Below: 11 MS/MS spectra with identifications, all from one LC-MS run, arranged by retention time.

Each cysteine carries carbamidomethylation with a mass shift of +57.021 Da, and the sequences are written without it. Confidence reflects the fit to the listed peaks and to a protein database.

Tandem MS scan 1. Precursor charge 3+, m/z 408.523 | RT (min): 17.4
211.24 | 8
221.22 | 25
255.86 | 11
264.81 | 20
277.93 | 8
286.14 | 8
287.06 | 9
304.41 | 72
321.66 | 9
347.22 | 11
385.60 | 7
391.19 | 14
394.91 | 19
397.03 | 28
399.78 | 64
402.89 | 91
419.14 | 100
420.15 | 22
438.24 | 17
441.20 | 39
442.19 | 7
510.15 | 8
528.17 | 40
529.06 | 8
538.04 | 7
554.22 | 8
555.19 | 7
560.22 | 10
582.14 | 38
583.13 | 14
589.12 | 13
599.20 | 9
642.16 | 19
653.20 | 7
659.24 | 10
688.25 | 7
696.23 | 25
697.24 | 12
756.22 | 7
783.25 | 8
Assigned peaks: y3 +HER = 441.20; y3++ = 221.22; y4 +S = 528.17; y4++ = 264.81; y5 +N = 642.16; y5++ = 321.66; b3 +RFD = 419.14; b4 +Y = 582.14; b5 +N = 696.23; b6 +S = 783.25; y4-H2O = 510.15; a3 = 391.19; b2-H2O or y2-H2O = 286.14; b2-NH3 or y2-NH3 = 287.06; y2 or b2 = 304.41; b3 isotope = 420.15; y3 isotope = 442.19; y4 isotope = 529.06; b4 isotope = 583.13; b5 isotope = 697.24
Leading candidate: RFDYNSHER
Conf.: 0.99
Order not fixed by the main ion series: R1-D3, H7-R9

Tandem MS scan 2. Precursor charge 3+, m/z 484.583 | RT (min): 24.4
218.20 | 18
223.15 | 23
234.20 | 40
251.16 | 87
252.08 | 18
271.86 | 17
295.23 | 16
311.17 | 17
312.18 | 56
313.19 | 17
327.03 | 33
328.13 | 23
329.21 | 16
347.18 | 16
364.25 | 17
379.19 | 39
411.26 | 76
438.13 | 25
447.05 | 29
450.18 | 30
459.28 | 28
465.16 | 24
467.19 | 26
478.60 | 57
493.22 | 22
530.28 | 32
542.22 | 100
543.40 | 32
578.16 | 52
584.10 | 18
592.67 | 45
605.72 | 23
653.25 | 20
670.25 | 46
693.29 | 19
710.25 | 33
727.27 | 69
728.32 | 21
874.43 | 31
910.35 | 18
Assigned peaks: y2 +HR = 312.18; y3 +V = 411.26; y4 +M = 542.22; y4++ = 271.86; y5 +Q = 670.25; y6 +G = 727.27; y6++ = 364.25; y7 +F = 874.43; y7++ = 438.13; b2 +LH = 251.16; b3 +Q = 379.19; b4 +A = 450.18; b5 +Q = 578.16; b8 +FGQ = 910.35; y5-NH3 = 653.25; a2 = 223.15; prec-H2O+++ = 478.60; y4 isotope = 543.40; y6 isotope = 728.32
Leading candidate: LHQAQFGQMVHR
Conf.: 0.99
Order not fixed by the main ion series: L1-H2, H11-R12

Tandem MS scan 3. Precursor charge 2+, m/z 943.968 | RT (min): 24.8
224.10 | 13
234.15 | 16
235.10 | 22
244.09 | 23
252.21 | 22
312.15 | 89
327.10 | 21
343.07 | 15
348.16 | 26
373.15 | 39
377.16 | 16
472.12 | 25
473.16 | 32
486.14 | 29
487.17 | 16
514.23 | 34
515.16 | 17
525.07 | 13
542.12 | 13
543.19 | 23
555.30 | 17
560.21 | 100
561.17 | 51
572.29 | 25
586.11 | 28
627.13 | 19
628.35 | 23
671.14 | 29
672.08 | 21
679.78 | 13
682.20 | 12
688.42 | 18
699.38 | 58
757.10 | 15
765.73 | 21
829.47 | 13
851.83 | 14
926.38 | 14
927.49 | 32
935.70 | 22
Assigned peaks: y2 +SK = 234.15; y3 +N = 348.16; y5 +PD = 560.21; y6 +Q = 688.42; b3 +YVN = 377.16; b4 +H = 514.23; y5-NH3 = 543.19; a2 = 235.10; a4 = 486.14
Leading candidate: YVNHIEQTTIQPDNSK
Conf.: 0.90
Order not fixed by the main ion series: Y1-N3, I5-I10, P12-D13, S15-K16

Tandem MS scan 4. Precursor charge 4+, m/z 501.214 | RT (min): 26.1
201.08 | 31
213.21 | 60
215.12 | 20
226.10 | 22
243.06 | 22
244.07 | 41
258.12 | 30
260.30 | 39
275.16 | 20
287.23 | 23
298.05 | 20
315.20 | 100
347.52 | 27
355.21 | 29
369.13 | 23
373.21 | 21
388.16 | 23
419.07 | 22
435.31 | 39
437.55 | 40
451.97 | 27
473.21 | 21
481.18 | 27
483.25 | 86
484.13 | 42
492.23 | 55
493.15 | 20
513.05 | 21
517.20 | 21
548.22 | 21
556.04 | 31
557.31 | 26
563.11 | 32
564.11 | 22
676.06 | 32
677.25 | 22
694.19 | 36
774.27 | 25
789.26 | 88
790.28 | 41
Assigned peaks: y3 +EDR = 419.07; y4 +H = 556.04; b4 = 548.22; b5 +Q = 676.06
Leading candidate: YRDLQM(+15.99)YNCWHEDR
Conf.: 0.90
Order not fixed by the main ion series: Y1-L4, M6-W10, E12-R14

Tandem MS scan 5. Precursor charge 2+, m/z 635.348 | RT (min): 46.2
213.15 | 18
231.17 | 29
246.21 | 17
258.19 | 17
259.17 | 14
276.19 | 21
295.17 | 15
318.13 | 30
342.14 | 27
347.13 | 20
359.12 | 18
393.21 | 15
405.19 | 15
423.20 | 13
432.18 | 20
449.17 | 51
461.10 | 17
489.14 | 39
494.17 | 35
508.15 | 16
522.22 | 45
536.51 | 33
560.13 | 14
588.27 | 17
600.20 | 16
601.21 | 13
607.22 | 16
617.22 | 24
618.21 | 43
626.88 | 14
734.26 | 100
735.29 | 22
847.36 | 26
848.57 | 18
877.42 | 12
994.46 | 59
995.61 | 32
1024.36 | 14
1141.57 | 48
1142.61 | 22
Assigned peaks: y2 +VK = 246.21; y3 +F = 393.21; y4 +E = 522.22; y6 +PD = 734.26; y7 +L = 847.36; y8 +F = 994.46; y9 +F = 1141.57; b2 +KF = 276.19; b3 +F = 423.20; b4 +L = 536.51; b7 +PDE = 877.42; b8 +F = 1024.36; b2-H2O = 258.19; b3-H2O = 405.19; a4 = 508.15; y6 isotope = 735.29; y8 isotope = 995.61; y9 isotope = 1142.61
Leading candidate: KFFLPDEFVK
Conf.: 0.99
Order not fixed by the main ion series: P5-D6, V9-K10

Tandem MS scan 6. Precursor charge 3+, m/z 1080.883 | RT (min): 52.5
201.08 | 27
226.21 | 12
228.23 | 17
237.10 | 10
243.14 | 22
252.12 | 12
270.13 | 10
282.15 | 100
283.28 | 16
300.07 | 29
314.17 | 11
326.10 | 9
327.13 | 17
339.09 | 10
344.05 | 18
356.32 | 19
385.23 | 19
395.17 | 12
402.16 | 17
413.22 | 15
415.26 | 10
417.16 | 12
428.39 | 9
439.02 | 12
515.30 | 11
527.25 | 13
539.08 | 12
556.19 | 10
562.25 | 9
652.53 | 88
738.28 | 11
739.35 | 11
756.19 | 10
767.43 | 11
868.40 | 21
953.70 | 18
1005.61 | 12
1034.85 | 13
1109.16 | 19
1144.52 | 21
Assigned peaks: y3 +NIR = 402.16; y4 +L = 515.30; y5 +H = 652.53; y6 +D = 767.43; y7 +T = 868.40; y8 +H = 1005.61; y16++ = 953.70; y17++ +Y = 1034.85; b2 +VT = 201.08; b3 +V = 300.07; b4 +L = 413.22; b5 +N = 527.25; y2-H2O = 270.13; b3-H2O = 282.15; b4-H2O = 395.17; b7-H2O = 738.28; a4 or y3-NH3 = 385.23; y19++ or a11 = 1144.52
Leading candidate: VTVLNQTPTAFYGLMLEDQNHTDHLNIR
Conf.: 0.90
Order not fixed by the main ion series: V1-T2, Q6-F11, G13-N20, N26-R28

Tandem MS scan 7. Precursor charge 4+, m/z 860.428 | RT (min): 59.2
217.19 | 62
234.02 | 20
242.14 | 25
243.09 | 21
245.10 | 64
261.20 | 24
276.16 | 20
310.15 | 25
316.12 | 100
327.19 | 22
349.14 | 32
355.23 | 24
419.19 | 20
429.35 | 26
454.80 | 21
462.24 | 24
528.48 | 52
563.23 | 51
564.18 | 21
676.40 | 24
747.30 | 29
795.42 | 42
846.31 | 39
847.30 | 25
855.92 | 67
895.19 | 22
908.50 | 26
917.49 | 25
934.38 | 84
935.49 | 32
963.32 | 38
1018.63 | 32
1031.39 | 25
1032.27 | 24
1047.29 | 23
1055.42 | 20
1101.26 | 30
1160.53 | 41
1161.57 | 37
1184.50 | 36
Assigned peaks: y4 = 462.24; y7++ +DME = 419.19; y8 +P = 934.38; y10 +HL = 1184.50; y17++ = 963.32; b3 +ATH = 310.15; b7 = 795.42; b8 +I = 908.50; b8++ = 454.80; b9 +M(+15.99) = 1055.42; b9++ = 528.48; y8-NH3 = 917.49; y8 isotope = 935.49
Leading candidate: ATHPLFQIM(+15.99)LAFQNTPDAELHLPDMESSLR
Conf.: 0.90
Order not fixed by the main ion series: A1-H3, P4-Q7, L10-Q13, N14-L20, H21-L22, D24-E26, S27-R30

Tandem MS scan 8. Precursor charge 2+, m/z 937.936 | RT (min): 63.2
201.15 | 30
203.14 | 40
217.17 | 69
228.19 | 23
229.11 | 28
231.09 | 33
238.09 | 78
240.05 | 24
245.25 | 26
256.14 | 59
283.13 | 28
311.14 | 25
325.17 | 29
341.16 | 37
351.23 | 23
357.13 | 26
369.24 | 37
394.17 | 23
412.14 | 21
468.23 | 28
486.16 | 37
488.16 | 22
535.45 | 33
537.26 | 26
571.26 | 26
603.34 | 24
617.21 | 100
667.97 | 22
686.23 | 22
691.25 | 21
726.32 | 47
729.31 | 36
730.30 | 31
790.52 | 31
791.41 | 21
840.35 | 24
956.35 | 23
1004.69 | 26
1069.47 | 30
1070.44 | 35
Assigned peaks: y4 = 571.26; y5 +D = 686.23; b2 +MI = 245.25; b4 +EN = 488.16; a2 = 217.17
Leading candidate: MIENLTQMLDDYFNK
Conf.: 0.90
Order not fixed by the main ion series: M1-I2, E3-N4, L5-D10, Y12-K15

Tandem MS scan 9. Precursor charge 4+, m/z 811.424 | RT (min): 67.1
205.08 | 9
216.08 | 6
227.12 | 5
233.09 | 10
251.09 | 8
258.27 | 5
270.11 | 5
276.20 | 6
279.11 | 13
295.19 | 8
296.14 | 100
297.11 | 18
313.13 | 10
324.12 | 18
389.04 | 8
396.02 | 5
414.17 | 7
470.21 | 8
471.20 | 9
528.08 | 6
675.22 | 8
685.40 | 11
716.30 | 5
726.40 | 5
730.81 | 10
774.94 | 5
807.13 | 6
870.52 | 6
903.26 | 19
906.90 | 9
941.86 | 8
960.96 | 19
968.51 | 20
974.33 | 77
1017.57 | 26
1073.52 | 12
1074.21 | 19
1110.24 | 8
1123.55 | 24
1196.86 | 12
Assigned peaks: y2 +EK = 276.20; y3 +L = 389.04; y15++ = 903.26; y16++ +D = 960.96; y18+++ +LI = 716.30; y19++ +V = 1123.55; y20++ +F = 1196.86; y24+++ = 941.86; y25+++ +P = 974.33; b2 +CY = 324.12; y2-H2O = 258.27; a2 = 296.14; y18++ or y9-NH3 = 1073.52; prec-H2O++++ = 807.13
Leading candidate: CYPSQTNFVLIDFKRPADELFQALLEK
Conf.: 0.90
Order not fixed by the main ion series: C1-Y2, S4-N7, F13-L24, E26-K27

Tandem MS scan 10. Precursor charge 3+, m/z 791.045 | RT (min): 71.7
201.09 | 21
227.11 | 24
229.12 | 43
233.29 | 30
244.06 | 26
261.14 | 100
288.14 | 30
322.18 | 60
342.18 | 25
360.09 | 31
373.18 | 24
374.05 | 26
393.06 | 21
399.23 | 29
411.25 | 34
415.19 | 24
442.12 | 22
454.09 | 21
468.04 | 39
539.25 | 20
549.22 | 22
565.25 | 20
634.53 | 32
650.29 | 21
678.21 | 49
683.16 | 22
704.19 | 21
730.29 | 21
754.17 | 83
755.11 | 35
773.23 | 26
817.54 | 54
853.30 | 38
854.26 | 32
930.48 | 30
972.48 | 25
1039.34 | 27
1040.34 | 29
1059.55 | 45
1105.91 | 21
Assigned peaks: y2 +FR = 322.18; y5 +DMD = 683.16; y5++ = 342.18; y6 +A = 754.17; y7 +V = 853.30; y8 +W = 1039.34; y10++ +PM = 634.53; b3 +TGE = 288.14; b4++ +L = 201.09; b7 +FGV = 704.19; a4 = 373.18; y6 isotope = 755.11
Leading candidate: TGELFGVTDALPMWVADMDFR
Conf.: 0.90
Order not fixed by the main ion series: T1-E3, F5-V7, T8-L11, P12-M13, D17-D19, F20-R21

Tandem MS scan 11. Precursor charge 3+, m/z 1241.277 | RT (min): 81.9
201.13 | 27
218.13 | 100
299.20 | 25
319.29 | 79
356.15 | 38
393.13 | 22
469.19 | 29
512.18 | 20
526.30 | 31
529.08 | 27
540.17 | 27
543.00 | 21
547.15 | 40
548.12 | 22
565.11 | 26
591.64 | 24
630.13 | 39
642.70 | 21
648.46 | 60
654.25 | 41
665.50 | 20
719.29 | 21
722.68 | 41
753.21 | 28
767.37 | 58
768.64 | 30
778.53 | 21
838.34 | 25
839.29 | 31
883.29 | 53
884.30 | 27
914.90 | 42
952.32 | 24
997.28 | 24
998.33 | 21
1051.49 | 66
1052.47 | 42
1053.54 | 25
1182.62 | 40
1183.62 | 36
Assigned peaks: y2 +AQ = 218.13; y3 +T = 319.29; y9 = 883.29; b3 +LGK = 299.20; b6 +PEE = 654.25; b7 +I = 767.37; b8 +A = 838.34; b9 +N = 952.32; b10 +V = 1051.49; b10++ = 526.30; b11 +M = 1182.62; b11++ = 591.64; b12++ +L = 648.46; b14++ +FL = 778.53; b17++ +ASD = 914.90; y2-NH3 = 201.13; y9 isotope = 884.30; b10 isotope = 1052.47; b11 isotope = 1183.62
Leading candidate: LGKPEEIANVMLFLASDLSSYMTGSAITADGGYTAQ
Conf.: 0.90
Order not fixed by the main ion series: L1-K3, P4-E6, F13-L14, A15-D17, L18-I27, T28-Y33, A35-Q36

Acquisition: Sample from Bacillus subtilis subsp. subtilis NCIB 3610 = ATCC 6051 = DSM 10. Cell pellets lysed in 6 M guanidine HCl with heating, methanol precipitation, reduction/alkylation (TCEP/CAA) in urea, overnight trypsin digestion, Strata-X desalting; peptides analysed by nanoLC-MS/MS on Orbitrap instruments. Sample conditions: strain: NCIB 3610; material: pellicle biofilm cells; time: 28 h. Proteins were subjected to digestion with trypsin. MS/MS fragmentation: HCD. Fragments were measured at unit resolution, so match them within 0.5 m/z.